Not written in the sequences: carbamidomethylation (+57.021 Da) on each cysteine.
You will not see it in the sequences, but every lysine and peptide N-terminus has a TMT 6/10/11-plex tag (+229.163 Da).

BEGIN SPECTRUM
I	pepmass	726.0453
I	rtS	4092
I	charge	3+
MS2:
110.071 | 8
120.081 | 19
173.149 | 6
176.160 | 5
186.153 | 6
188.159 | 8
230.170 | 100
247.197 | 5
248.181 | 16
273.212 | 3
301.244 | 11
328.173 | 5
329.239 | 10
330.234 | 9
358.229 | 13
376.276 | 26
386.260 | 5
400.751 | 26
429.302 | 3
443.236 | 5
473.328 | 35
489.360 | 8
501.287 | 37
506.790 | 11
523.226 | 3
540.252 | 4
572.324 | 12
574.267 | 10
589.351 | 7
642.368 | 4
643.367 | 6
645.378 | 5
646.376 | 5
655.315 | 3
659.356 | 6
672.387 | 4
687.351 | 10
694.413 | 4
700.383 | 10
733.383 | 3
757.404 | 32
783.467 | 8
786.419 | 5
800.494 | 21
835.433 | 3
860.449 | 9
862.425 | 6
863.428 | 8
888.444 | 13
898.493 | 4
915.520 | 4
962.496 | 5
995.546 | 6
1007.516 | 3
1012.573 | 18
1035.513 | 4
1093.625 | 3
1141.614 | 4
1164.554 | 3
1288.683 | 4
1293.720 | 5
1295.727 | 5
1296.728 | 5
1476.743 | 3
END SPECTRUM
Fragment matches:
376.276 → y1 +K
473.328 → y2 +P
800.494 → y6
400.751 → y6^2
915.520 → y7 +D
1012.573 → y8 +P
506.790 → y8^2
1141.614 → y9 +E
1288.683 → y10 +F
1476.743 → y12 +GM
329.239 → b1 +V
386.260 → b2 +G
501.287 → b3 +D
572.324 → b4 +A
700.383 → b5 +Q
757.404 → b6 +G
888.444 → b7 +M
1035.513 → b8 +F
1164.554 → b9 +E
783.467 → y6-NH3
898.493 → y7-NH3
995.546 → y8-NH3
301.244 → a1
672.387 → a5
860.449 → a7
1007.516 → a8
328.173 → internal GGGR
540.252 → internal PDGGGR
120.081 → immonium F
230.170 → tag ion
Possible peptides:
1) VGDAQGMFEPDGGGRPK, probability 99%
Precursor mass error: -0.3 ppm
Share of listed intensity explained: 69%
Cleavages seen: 13 of 16
Measured neutral mass: 2175.114 Da
Order not shown by the fragments: G12-R15

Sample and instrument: Sample species: Mus musculus. Protein cleavage by trypsin. MS2 spectra: HCD, acquired on Orbitrap Eclipse.